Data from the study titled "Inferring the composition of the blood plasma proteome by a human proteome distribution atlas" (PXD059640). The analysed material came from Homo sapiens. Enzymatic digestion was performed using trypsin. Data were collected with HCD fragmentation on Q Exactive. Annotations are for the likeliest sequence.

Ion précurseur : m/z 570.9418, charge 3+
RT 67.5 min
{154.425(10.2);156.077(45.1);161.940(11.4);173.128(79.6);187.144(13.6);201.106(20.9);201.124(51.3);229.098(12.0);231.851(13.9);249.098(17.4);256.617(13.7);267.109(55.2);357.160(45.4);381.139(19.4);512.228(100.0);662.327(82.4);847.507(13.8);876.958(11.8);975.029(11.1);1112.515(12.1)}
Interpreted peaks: 512.228: y4 | 173.128: a2 | 267.109: y2-NH3 | 201.124: b2 | 357.160: internal-PMQ | 156.077: y1 | 201.106: internal-PM-CO | 256.617: y4++ | 229.098: internal-PM
Peptide matches: {"SLLSNVEGDNAVPMQH": "toss-up, 60%"}
Precursor neutral mass: 1709.804 Da